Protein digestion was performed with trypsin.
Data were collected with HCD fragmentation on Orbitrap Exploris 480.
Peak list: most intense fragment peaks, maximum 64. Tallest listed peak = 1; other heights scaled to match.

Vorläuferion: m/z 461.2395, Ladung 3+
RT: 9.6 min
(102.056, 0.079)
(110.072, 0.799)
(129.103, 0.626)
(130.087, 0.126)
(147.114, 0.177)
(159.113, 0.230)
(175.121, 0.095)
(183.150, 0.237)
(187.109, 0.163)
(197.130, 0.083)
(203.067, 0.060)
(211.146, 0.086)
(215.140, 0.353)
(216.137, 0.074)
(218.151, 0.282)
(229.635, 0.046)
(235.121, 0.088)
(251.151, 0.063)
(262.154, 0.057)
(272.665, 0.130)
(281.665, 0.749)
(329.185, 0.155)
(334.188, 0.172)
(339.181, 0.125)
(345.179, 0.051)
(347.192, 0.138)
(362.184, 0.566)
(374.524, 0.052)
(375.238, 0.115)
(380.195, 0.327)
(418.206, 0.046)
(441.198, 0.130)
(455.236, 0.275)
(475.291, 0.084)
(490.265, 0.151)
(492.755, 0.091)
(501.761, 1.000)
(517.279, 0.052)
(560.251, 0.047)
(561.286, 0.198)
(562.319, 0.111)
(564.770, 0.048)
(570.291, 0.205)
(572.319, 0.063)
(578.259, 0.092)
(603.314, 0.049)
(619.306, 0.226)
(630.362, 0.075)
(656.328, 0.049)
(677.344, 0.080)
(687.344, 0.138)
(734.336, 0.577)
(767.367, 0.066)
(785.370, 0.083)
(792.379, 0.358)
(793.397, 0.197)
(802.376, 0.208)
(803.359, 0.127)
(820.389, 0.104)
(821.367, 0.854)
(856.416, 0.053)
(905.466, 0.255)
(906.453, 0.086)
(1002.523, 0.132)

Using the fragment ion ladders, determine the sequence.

Precursor: m/z 461.2395; charge: 3+; neutral mass: 1380.697 Da.

We read the y series from the C-terminus, starting from water plus a proton (19.018):
y1 147.114: +128.096 = K
y2 218.151: +71.037 = A
y3 347.192: +129.041 = E
y4 475.291: +128.099 = K
y5 562.319: +87.028 = S
y6 677.344: +115.025 = D
y7 792.379: +115.035 = D
y8 905.466: +113.087 = L/I
y9 1002.523: +97.057 = P
MH+ exceeds the last y ion by 379.18, corresponding to a gap, left open

b series read N-terminus first; origin at a proton (1.007):
b? 380.195: +379.188 = a gap, left open
b? 820.389: +440.194 = a gap, left open

Reading, N- to C-terminus: [gap 379.188]PLDDSKEAK (unresolved stretches are given as masses). Any L could be I.

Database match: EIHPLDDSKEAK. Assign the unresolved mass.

EIH accounts for the 379.188 gap (calc. 379.186).
Peptide mass: 1380.689 Da (calculated).

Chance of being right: 99%
Fragment annotation:
102.056 → a1
110.072 → H immonium
129.103 → y1-18
130.087 → y1-17
147.114 → y1
183.150 → int(PL-28)
203.067 → int(DS)
211.146 → int(PL)
215.140 → a2
216.137 → int(SK)
218.151 → y2
229.635 → y4-17^2
235.121 → int(HP)
251.151 → int(IH)
281.665 → y5^2
329.185 → y3-18
339.181 → y6^2
345.179 → int(SKE)
347.192 → y3
362.184 → b3-18
380.195 → b3
441.198 → int(PLDD)
455.236 → precursor-18^3
475.291 → y4
492.755 → y9-18^2
501.761 → y9^2
561.286 → y10-18^2
562.319 → y5
570.291 → y10^2
572.319 → b5-18
656.328 → int(PLDDSK)
677.344 → y6
687.344 → b6-18
792.379 → y7
802.376 → b7-18
820.389 → b7
905.466 → y8
1002.523 → y9
Likely interfering peptide: VSDEDISR/2 at m/z 460.72, with y1 175.121, b2 187.109, y2 262.154, y3 375.238, y4 490.265, y5 619.306, y6 734.336, y7 821.367